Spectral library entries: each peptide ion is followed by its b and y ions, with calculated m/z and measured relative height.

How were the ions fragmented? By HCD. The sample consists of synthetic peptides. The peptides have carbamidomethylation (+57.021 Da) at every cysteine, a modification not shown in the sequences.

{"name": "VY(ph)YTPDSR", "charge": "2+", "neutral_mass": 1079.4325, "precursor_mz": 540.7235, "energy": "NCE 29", "msms": [[175.119, 5.0, "y1"], [262.151, 76.0, "y2"], [343.105, 83.0, "b2"], [377.178, 1.0, "y3"], [474.231, 58.0, "y4"], [506.169, 23.0, "b3"], [575.278, 30.0, "y5"], [607.216, 19.0, "b4"], [738.342, 100.0, "y6"], [819.296, 2.0, "b6"], [981.371, 53.0, "y7"]]}

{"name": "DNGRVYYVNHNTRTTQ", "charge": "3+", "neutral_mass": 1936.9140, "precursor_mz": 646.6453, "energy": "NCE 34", "msms": [[147.076, 32.0, "y1"], [230.077, 5.0, "b2"], [248.124, 7.0, "y2"], [349.172, 1.0, "y3"], [353.169, 3.0, "b6 2+"], [429.215, 43.0, "y7 2+"], [434.701, 7.0, "b7 2+"], [443.200, 12.0, "b4"], [486.236, 13.0, "y8 2+"], [505.273, 8.0, "y4"], [535.771, 4.0, "y9 2+"], [542.268, 16.0, "b5"], [606.321, 48.0, "y5"], [609.786, 9.0, "b10 2+"], [617.302, 5.0, "y10 2+"], [666.808, 6.0, "b11 2+"], [698.834, 4.0, "y11 2+"], [705.331, 51.0, "b6"], [717.331, 2.0, "b12 2+"], [720.363, 100.0, "y6"], [748.368, 3.0, "y12 2+"], [795.382, 3.0, "b13 2+"], [854.929, 3.0, "y14 2+"], [857.422, 40.0, "y7"], [868.395, 67.0, "b7"], [896.430, 3.0, "b15 2+"], [967.463, 32.0, "b8"], [971.465, 40.0, "y8"], [1070.534, 6.0, "y9"], [1081.506, 54.0, "b9"], [1233.597, 1.0, "y10"]]}

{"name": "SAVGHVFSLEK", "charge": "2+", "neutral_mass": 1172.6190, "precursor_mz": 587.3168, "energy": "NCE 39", "msms": [[147.113, 14.0, "y1"], [159.076, 100.0, "b2"], [258.145, 13.0, "b3"], [276.155, 5.0, "y2"], [389.239, 2.0, "y3"], [430.237, 6.0, "y7 2+"], [452.225, 9.0, "b5"], [458.748, 4.0, "y8 2+"], [476.271, 6.0, "y4"], [551.294, 8.0, "b6"], [623.340, 13.0, "y5"], [698.362, 2.0, "b7"], [722.408, 10.0, "y6"], [785.394, 3.0, "b8"], [859.467, 2.0, "y7"], [916.489, 7.0, "y8"]]}

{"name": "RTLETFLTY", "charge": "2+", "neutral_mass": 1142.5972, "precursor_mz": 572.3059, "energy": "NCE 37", "msms": [[182.081, 67.0, "y1"], [258.156, 1.0, "b2"], [283.129, 50.0, "y2"], [371.240, 4.0, "b3"], [481.769, 2.0, "b8 2+"], [500.283, 19.0, "b4"], [601.330, 43.0, "b5"], [748.399, 100.0, "b6"], [861.483, 46.0, "b7"], [962.531, 10.0, "b8"]]}

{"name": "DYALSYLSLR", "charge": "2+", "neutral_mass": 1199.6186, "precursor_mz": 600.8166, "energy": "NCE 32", "msms": [[175.119, 8.0, "y1"], [279.098, 79.0, "b2"], [288.203, 4.0, "y2"], [350.135, 55.0, "b3"], [375.235, 13.0, "y3"], [463.219, 4.0, "b4"], [488.319, 15.0, "y4"], [550.251, 2.0, "b5"], [651.382, 29.0, "y5"], [738.414, 100.0, "y6"], [851.499, 53.0, "y7"], [922.536, 49.0, "y8"]]}

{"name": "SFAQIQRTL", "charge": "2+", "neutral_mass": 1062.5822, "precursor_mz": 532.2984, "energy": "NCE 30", "msms": [[132.102, 13.0, "y1"], [233.150, 7.0, "y2"], [235.108, 84.0, "b2"], [306.145, 24.0, "b3"], [379.730, 4.0, "y6 2+"], [389.251, 29.0, "y3"], [415.248, 7.0, "y7 2+"], [416.227, 2.0, "b7 2+"], [434.203, 17.0, "b4"], [466.751, 1.0, "b8 2+"], [488.782, 2.0, "y8 2+"], [517.309, 74.0, "y4"], [547.287, 5.0, "b5"], [630.393, 83.0, "y5"], [758.452, 53.0, "y6"], [829.489, 100.0, "y7"], [831.447, 6.0, "b7"], [932.495, 2.0, "b8"]]}